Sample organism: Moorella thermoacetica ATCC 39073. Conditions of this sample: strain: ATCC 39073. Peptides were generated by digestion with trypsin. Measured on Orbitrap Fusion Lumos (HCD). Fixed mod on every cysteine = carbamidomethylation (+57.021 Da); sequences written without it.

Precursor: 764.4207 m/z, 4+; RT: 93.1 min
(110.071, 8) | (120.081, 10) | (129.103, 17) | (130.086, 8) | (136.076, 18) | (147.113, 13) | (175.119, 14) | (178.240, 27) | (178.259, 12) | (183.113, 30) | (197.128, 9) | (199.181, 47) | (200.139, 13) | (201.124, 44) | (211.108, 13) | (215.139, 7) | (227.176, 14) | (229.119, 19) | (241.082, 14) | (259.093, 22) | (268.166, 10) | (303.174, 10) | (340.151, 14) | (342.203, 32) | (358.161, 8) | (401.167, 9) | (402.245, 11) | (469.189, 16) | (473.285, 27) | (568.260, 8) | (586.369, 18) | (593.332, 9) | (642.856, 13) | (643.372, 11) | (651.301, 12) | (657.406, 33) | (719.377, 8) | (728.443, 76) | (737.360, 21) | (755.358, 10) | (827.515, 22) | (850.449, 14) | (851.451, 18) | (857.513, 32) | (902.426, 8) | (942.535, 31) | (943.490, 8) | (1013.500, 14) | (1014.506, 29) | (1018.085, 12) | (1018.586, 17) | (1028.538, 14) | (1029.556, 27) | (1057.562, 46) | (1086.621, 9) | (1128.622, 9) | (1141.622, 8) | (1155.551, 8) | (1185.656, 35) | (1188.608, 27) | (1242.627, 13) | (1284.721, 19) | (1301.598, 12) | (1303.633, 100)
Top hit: EVEEVLLAHPAVLEAAVVGVGDPVKGETVK
Confidence: probable, 90%
Modifications: none
Elemental formula: C137H228N34O44
Calculated monoisotopic mass: 3053.6649 Da
Precursor error: -3.7 ppm
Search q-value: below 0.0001
Observed mass: 3053.654 Da
Stretches of unproven order: E1-V2, E4-A8, P10-A11, V12-V17, G21-D22, P23-V29
Fragment ions: 201.124 a2, 1185.656 y12, 857.513 y8, 1188.608 b11, 1029.556 y10, 229.119 b2, 1284.721 y13, 129.103 y1-H2O, 1018.586 y21^2+ iso1, 469.189 b4-H2O, 340.151 b3-H2O, 642.856 y13^2+, 211.108 b2-H2O, 147.113 y1, 1018.085 y21^2+, 643.372 y6-H2O, 268.166 int(PAV), 593.332 y12^2+, 1086.621 y22^2+, 1128.622 y11, 568.260 b5-H2O, 110.071 Imm-H, 358.161 b3, 130.086 y1-NH3
Likely interfering peptide: LIDMDDVAAIAVQR, 2+, precursor 765.40. Ions: 175.119 y1, 227.176 b2, 342.203 b3, 402.245 y3, 473.285 y4, 586.369 y5, 657.406 y6, 728.443 y7, 827.515 y8, 942.535 y9, 1057.562 y10, 1303.633 y12